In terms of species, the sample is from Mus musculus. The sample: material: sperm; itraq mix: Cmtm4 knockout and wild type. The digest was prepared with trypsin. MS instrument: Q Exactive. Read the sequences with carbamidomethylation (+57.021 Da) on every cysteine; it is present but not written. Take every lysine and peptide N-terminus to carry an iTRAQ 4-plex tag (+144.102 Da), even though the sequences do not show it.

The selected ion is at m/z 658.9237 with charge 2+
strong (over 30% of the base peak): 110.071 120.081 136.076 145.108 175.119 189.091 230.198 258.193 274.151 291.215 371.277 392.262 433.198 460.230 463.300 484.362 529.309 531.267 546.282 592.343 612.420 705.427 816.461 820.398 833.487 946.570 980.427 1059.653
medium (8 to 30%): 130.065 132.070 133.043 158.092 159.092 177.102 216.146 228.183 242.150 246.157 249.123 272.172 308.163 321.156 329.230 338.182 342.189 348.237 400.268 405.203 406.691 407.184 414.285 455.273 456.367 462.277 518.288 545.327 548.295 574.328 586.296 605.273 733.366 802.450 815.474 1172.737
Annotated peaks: {"y1+": 291.215, "tag ion": 145.108, "b1+": 258.193, "b2+": 371.277, "y2+": 392.262, "y3+": 463.300, "y5+": 705.427, "b3+": 484.362, "y4+": 592.343, "b4+": 612.420, "y7+": 946.570, "y6+": 833.487, "a1+": 230.198, "y8+": 1059.653, "y6-NH3+": 816.461, "a3+": 456.367, "y4-H2O+": 574.328, "y6-H2O+": 815.474}
Potential peptides:
* LLLQLEATK, probability 0.99
PTMs: only the fixed ones; Chemical formula: C55[13C]6H109N13[15N]2O16; Explained intensity: 42%; Cleavages seen: 8 of 8; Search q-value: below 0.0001; Protein match: Dynactin subunit 2 (Dctn2, Q99KJ8); Residues: 177-185; Species: Mus musculus; Observed mass: 1315.833 Da; Order not shown by the fragments: none